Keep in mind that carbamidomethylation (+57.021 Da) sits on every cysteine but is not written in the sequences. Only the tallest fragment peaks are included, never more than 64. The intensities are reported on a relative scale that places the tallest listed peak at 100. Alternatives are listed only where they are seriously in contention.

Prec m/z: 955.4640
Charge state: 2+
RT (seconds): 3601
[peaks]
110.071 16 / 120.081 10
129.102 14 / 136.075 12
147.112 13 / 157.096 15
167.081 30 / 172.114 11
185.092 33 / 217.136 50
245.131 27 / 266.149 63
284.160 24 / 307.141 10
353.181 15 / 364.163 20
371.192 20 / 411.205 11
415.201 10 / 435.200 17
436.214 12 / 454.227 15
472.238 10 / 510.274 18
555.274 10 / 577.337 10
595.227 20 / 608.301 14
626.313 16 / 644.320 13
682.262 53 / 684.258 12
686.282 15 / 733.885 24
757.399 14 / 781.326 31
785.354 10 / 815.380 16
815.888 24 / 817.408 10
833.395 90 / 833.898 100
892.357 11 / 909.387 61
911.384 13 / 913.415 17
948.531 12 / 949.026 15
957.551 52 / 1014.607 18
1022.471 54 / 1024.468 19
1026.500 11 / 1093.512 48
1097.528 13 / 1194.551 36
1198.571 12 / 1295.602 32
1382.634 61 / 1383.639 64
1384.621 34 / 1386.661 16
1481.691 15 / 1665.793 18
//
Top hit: MLPSVSTTAIQVSCAGCK - 99%
Chemical formula: C78H136N22O27S3
Bond coverage: 15 of 17
From protein: Zinc finger MYM-type protein 1 (ZMYM1, Q5SVZ6)
Residues: 76-93
Stretches of unproven order: M1-L2, P3-S4
Annotation:
129.102 y1-H2O
147.112 y1
157.096 internal PS-CO
167.081 internal PS-H2O
185.092 internal PS
217.136 a2
245.131 b2
266.149 internal PSV-H2O
284.160 internal PSV
307.141 y2
364.163 y3
371.192 internal PSVS
411.205 b4-H2O
435.200 y4
472.238 internal PSVST
510.274 b5-H2O
595.227 y5
682.262 y6
781.326 y7
817.408 b8
833.395 y16(2+)
833.898 y16(2+)+i
892.357 y8-NH3
909.387 y8
1022.471 y9
1093.512 y10
1194.551 y11
1295.602 y12
1382.634 y13
1383.639 y13+i
1481.691 y14
1665.793 y16

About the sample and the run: Sample source (organism): Homo sapiens. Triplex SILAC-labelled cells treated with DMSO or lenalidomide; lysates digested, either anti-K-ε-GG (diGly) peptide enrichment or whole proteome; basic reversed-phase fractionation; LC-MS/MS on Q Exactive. The sample: extract: whole proteome; method: triplex SILAC (light/medium/heavy), basic reversed-phase fractionation, Q Exactive; silac mix: light lenalidomide 1 uM, medium lenalidomide 10 uM, heavy DMSO; fraction: 16. Proteins were cut into peptides with trypsin. The fragmentation method was HCD.